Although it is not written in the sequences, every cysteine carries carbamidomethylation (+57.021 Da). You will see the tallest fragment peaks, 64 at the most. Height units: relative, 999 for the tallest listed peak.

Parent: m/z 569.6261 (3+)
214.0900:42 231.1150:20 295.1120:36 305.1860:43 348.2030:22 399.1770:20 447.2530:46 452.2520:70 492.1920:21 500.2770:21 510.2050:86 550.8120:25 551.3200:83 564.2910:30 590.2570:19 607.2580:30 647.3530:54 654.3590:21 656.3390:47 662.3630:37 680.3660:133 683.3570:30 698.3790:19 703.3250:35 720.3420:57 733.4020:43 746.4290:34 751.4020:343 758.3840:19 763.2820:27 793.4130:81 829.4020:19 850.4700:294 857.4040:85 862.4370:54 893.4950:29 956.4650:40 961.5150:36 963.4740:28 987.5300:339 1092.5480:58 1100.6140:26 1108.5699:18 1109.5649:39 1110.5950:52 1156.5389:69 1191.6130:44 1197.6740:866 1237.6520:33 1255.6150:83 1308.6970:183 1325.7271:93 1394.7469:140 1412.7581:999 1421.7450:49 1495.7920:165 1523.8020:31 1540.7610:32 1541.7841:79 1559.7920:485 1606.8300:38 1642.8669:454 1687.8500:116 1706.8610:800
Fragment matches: 1412.7581 [y13], 1197.6740 [y11], 1706.8610 [parent], 1559.7920 [y14], 751.4020 [y7], 987.5300 [y9], 850.4700 [y8], 1308.6970 [y12-NH3], 1495.7920 [y14-CH4SO], 1394.7469 [y13-H2O], 680.3660 [y6], 1325.7271 [y12], 510.2050 [b4], 857.4040 [b7], 551.3200 [y5], 1255.6150 [b11], 1541.7841 [y14-H2O], 452.2520 [y4], 1156.5389 [b10], 1092.5480 [b10-CH4SO], 720.3420 [b6], 647.3530 [internal PLHVAE], 656.3390 [b6-CH4SO], 1191.6130 [b11-CH4SO], 305.1860 [y3], 956.4650 [b8], 295.1120 [b2], 607.2580 [b5], 1100.6140 [y10], 550.8120 [y10++], 348.2030 [internal PLH], 492.1920 [b4-H2O], 654.3590 [y12-H2O++], 231.1150 [b2-CH4SO], 698.3790 [y13-NH3++], 829.4020 [a7]
Best hit: FM[+15.9949]SQPLHVAEVFTGK
Probability correct: 99%
Modified residues: oxidation on M2; Error: +3.9 ppm; Share of listed intensity explained: 80%; Cleavages seen: 12 of 14; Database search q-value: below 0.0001; Precursor neutral mass: 1705.856 Da; Order not shown by the fragments: T13-K15

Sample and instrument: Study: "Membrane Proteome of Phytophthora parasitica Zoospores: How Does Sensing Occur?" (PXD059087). The sample comes from Phytophthora nicotianae. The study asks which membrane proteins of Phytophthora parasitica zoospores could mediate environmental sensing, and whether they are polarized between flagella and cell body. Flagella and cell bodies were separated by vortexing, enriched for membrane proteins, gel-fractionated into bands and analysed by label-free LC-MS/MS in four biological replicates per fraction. Proteolysis was carried out with trypsin. Instrument used: timsTOF Pro.